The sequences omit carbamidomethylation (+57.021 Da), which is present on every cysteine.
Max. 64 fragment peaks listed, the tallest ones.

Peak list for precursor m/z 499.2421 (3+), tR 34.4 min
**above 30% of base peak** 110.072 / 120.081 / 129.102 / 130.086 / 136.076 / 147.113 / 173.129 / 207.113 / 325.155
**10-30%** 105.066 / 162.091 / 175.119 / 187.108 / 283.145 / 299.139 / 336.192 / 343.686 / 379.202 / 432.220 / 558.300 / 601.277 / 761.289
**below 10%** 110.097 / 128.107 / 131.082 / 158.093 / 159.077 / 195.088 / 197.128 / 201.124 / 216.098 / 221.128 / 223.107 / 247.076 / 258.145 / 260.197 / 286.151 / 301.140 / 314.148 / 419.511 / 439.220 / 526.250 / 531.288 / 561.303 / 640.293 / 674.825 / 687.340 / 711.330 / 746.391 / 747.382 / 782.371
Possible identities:
1. HGKYDLAANSYEK	high
Modifications: none; Molecular formula: C66H98N18O22; Calculated monoisotopic mass: 1494.7103 Da; Precursor error: -3.9 ppm; Intensity explained: 38%; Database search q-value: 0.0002; Precursor neutral mass: 1494.704 Da
Fragment assignments: [(110.072, "immonium H"), (129.102, "y(1)-H2O"), (130.086, "y(1)-NH3"), (136.076, "immonium Y"), (147.113, "y(1)"), (195.088, "b(2)"), (258.145, "y(2)-H2O"), (301.140, "b(5) 2+"), (439.220, "y(3)"), (526.250, "y(4)"), (601.277, "b(5)"), (640.293, "y(5)"), (711.330, "y(6)"), (782.371, "y(7)")]

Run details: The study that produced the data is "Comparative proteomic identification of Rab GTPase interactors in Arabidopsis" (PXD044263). The sample comes from Arabidopsis thaliana. The sample: strain: Col-0; material: roots; treatment: naphthyl acetic acid; dose: 5 µM; time: 3 days after treatment (17 days growth); medium: 0.3x Murashige and Skoog, 1% sucrose, liquid; extract: anti-GFP co-immunoprecipitation of crosslinked microsomes. The sample was digested using trypsin. For these measurements the instrument was Q Exactive.